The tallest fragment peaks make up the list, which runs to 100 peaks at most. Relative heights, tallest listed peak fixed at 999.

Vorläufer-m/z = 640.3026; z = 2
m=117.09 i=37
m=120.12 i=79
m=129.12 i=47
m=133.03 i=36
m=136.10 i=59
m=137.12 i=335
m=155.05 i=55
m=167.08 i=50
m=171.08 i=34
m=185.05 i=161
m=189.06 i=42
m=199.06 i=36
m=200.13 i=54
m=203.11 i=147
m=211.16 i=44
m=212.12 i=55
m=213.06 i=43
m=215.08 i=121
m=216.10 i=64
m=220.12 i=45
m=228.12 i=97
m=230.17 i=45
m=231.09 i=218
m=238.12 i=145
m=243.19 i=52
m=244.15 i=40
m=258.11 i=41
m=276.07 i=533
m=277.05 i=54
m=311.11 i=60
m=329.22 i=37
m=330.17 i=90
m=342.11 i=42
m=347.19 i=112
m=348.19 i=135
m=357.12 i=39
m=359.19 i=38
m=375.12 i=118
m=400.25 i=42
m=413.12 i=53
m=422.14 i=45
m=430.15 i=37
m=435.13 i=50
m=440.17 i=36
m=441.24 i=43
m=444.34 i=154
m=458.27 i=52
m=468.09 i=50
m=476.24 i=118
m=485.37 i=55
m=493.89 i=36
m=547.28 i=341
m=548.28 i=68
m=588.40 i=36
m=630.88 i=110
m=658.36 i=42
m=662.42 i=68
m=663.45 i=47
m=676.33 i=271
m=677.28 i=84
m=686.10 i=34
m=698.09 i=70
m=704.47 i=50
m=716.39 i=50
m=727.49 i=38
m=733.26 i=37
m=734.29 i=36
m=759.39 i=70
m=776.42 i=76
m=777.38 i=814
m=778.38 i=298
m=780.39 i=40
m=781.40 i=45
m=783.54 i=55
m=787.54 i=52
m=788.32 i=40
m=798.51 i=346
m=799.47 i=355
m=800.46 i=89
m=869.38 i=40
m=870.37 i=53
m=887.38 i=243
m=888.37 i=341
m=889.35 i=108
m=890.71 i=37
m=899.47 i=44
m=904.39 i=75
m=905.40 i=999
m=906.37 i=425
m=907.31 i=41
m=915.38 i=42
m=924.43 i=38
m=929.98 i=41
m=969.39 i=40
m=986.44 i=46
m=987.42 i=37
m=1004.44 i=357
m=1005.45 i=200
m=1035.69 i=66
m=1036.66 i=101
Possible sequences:
- SGMVQTEAQYR(+10.01), secure, 99%
Calculated monoisotopic mass: 1278.5902 Da
Matched intensity: 58%
Neutral mass: 1278.591 Da
Residues whose order the peaks leave open: S1-M3
Fragment annotation: 117.09 a2, 136.10 imm(Y), 167.08 y1-H2O, 185.05 y1, 258.11 b3-H2O, 276.07 b3, 330.17 y2-H2O, 347.19 a4, 348.19 y2, 357.12 b4-H2O, 375.12 b4, 444.34 y7-H2O²⁺, 458.27 y3-H2O, 476.24 y3, 547.28 y4, 548.28 y4 13C, 658.36 y5-H2O, 676.33 y5, 677.28 y5 13C, 733.26 b7, 759.39 y6-H2O, 777.38 y6, 778.38 y6 13C, 887.38 y7-H2O, 888.37 y7-NH3, 889.35 y7-NH3 13C, 905.40 y7, 906.37 y7 13C, 915.38 b9-NH3, 986.44 y8-H2O, 1004.44 y8, 1005.45 y8 13C

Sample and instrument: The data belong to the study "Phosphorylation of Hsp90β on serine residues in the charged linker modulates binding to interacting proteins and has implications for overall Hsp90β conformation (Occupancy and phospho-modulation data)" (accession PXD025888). The sample under study is from Homo sapiens. Analysis was carried out on Orbitrap Fusion. MS2 resolution: low (0.5 m/z tolerance).